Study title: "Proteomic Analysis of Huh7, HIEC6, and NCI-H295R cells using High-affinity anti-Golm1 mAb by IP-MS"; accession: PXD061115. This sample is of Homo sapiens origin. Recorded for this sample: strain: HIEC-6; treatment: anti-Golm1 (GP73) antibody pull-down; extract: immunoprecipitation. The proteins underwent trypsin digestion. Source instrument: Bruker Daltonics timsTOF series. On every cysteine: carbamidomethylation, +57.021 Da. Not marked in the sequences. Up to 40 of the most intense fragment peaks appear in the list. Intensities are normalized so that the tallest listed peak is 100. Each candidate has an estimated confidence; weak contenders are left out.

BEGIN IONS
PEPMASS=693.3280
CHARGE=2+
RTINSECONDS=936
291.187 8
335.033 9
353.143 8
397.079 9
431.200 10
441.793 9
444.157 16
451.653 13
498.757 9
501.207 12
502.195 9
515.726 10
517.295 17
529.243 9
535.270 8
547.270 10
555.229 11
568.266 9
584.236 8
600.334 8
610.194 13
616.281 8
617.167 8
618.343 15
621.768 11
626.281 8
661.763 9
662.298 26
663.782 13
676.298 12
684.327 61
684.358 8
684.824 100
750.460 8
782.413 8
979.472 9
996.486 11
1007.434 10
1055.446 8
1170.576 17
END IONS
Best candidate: QSSSTNYTNE[Methyl]LK
Conf.: outside chance, 35%
Interpreted peaks: 498.757: y8 2+; 517.295: y4; 600.334: y5-H2O; 618.343: y5; 684.327: precursor-H2O 2+; 684.824: precursor-NH3 2+; 979.472: y8-NH3; 996.486: y8; 1170.576: y10